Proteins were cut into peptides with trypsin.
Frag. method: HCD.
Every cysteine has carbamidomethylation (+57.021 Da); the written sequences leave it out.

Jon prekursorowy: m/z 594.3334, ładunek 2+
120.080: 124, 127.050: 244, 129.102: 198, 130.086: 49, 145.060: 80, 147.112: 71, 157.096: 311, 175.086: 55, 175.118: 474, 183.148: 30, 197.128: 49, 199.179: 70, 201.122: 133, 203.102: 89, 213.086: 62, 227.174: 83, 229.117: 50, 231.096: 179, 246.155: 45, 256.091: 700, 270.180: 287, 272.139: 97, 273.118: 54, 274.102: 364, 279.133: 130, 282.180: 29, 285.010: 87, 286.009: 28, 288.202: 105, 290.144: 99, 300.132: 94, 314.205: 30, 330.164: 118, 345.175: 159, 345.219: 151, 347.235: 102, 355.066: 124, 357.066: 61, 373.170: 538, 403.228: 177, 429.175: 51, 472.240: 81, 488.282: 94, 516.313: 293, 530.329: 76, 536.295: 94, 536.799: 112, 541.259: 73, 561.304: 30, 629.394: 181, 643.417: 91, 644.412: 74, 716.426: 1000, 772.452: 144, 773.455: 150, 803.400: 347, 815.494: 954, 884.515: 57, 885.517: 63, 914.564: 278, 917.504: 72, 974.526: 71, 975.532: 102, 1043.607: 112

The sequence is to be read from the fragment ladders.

At charge 2+, a precursor m/z of 594.3334 gives a neutral mass of 1186.652 Da.

y ladder as read from the C-terminus, with water plus a proton (19.018) as the base:
y1 175.118: +156.100 = R
y2 290.144: +115.026 = D
y3 403.228: +113.084 = L/I
y4 516.313: +113.085 = L/I
y5 629.394: +113.081 = L/I
y6 716.426: +87.032 = S
y7 815.494: +99.068 = V
y8 914.564: +99.070 = V
y9 1043.607: +129.043 = E
The last y ion falls 144.05 short of MH+, which corresponds to a mass that would fit G + S

b ladder, read from the N-terminal end, beginning with a proton (1.007):
b ion 145.060: +144.053 = a mass that would fit G + S
b ion 274.102: +129.042 = E
b ion 373.170: +99.068 = V
b ion 472.240: +99.070 = V

The steps fix {144.053}EVVSLLLDR, where a mass stands for residues that they leave open. Leu and Ile weigh the same, so both are written L.

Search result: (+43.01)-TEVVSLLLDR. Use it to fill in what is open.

The gap of 144.053 is (+43.01)-T, calculated 144.053.
The whole peptide comes to 1186.656 Da, against 1186.652 measured.

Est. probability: 0.99
Peak assignments:
  175.118 y1
  290.144 y2
  403.228 y3
  516.313 y4
  629.394 y5
  716.426 y6
  815.494 y7
  914.564 y8
  1043.607 y9
  145.060 b1
  274.102 b2
  373.170 b3
  472.240 b4
  273.118 y2-17
  256.091 b2-18
  541.259 b5-18
  345.175 a3
  199.179 LL-28 internal
  201.122 SL internal
  227.174 LL internal
  229.117 EV internal
  314.205 SLL internal